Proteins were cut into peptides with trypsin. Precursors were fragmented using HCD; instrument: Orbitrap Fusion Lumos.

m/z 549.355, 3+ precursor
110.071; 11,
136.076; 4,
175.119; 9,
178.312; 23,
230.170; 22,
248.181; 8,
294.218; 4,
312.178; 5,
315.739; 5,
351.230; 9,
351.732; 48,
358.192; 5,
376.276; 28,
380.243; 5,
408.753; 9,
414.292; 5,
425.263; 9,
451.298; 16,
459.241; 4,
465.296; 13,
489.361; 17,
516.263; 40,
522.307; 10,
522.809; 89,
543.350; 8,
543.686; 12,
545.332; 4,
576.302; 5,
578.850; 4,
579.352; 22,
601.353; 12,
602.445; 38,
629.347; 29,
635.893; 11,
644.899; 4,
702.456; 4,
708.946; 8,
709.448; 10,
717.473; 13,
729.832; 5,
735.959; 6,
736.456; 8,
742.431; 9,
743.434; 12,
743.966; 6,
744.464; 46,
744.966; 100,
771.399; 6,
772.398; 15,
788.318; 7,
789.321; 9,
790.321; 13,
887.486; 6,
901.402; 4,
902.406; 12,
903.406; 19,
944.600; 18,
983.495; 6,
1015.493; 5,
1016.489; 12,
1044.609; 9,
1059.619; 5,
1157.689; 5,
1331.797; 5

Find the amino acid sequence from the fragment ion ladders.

The uncharged mass of the precursor at m/z 549.355 (3+) is 1645.043 Da.

The y-ion series, read from the C-terminus, with a start of 19.018 (water plus a proton):
y1 376.276: +357.258 = K(+229.16)
y2 489.361: +113.085 = L/I
y3 602.445: +113.084 = L/I
y4 717.473: +115.028 = D
y(n) 944.600: +227.127 = a gap that fits A + R, or L/I + N, or Q + V (order open)
y(n) 1059.619: +115.019 = D
From the end of the y ladder to the whole peptide (MH+): 586.43 = K(+229.16) with the terminal +229.16

We read the b series from the N-terminus, starting from a proton (1.007):
b2 702.456: +701.449 = a gap that fits D + K(+229.16), after taking off the terminal +229.16 (order open)
b(n) 1044.609: +342.153 = an unread stretch
b(n) 1157.689: +113.080 = L/I
Delta (MH+ - H2O - last b): 470.35 = a gap that fits K(+229.16) + L/I (order open)

Partial sequence: [TMT6plex]-K[TMT6plex]D<227.127>DLLK[TMT6plex]. I and L are not distinguished.

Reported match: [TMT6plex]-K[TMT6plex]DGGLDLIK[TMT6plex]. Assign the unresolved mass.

227.127: GGL, 227.127 by calculation
Calculated mass 1645.038 Da; observed 1645.043 Da.

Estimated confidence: 99%
Labelled peaks: 522.809 b6++, 351.732 b2++, 602.445 y3, 376.276 y1, 230.170 intact tag, 579.352 b7++, 944.600 y7, 489.361 y2, 465.296 b5++, 717.473 y4, 543.686 prec-H2O+++ isotope, 635.893 b8++, 1044.609 b6, 408.753 b4++, 543.350 prec-H2O+++, 1157.689 b7, 1059.619 y8, 380.243 b3++, 702.456 b2, 294.218 b1++